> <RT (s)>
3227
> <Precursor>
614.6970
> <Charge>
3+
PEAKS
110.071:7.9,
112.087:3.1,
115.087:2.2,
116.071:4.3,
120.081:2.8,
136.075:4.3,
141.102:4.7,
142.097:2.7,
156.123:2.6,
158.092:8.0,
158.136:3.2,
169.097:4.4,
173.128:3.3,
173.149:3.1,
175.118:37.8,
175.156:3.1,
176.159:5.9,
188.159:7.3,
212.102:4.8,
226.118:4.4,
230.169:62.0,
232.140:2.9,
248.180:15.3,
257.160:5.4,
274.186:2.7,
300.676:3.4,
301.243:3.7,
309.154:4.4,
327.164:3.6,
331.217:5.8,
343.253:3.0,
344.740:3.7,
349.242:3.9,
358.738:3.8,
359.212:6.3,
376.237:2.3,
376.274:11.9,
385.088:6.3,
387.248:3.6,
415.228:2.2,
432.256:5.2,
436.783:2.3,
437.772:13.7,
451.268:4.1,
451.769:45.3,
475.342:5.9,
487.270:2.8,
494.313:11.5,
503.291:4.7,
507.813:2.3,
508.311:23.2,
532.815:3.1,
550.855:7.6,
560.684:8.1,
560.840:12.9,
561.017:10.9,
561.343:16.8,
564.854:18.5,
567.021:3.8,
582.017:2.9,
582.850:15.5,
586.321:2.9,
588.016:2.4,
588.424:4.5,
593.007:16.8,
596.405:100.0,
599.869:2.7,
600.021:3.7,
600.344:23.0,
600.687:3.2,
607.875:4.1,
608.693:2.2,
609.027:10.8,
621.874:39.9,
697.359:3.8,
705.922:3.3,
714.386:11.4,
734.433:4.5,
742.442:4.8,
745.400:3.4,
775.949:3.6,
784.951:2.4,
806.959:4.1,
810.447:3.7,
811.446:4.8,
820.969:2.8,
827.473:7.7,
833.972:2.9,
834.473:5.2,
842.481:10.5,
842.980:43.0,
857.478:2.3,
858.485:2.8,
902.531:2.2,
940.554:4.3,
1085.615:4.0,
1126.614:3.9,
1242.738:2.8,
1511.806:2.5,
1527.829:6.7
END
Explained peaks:
175.12,y1 +R
274.19,y2 +V
432.26,y4 +GT
503.29,y5 +A
600.34,y6 +P
300.68,y6++
714.39,y7 +N
827.47,y8 +L
940.55,y9 +L
1126.61,y11 +GE
742.44,y12++ +K[+229.1629]
359.21,b1 +[+229.1629]-E
358.74,b2++ +K[+229.1629]
387.25,b3++ +G
902.53,b4 +E
451.77,b4++
508.31,b5++ +L
564.85,b6++ +L
1242.74,b7 +N
621.87,b7++
705.92,b9++ +PA
734.43,b10++ +G
784.95,b11++ +T
158.09,y1-NH3
257.16,y2-NH3
415.23,y4-NH3
697.36,y7-NH3
810.45,y8-NH3
775.95,b11-H2O++
331.22,a1
608.69,p-H2O+++
609.03,p-NH3+++
226.12,internal-PAG
327.16,internal-PAGT
112.09,imm R-NH3
230.17,cleaved tag
Candidate peptides:
#1 [+229.1629]-EK[+229.1629]GELLNPAGTVR: confident, 99%
Monoisotopic mass: 1841.0776 Da; Backbone bonds with an ion: 12 of 12; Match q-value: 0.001; Order not fixed by the main ion series: none

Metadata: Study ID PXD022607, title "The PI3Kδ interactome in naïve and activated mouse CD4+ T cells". Source organism: Mus musculus. Streptavidin pull-down of p110δ-AviTag or control from lysates; in-gel trypsin digestion; TMT10plex labelling; high-pH reversed-phase fractionation; nLC-MS/MS on Q Exactive Plus with HCD. Sample conditions: material: CD4+ T cell blasts; extract: streptavidin affinity purification; mixed: p110δ-AviTag vs control pull-down, unstimulated vs TCR-stimulated. The protease here was trypsin. Data were collected with HCD fragmentation on Q Exactive Plus.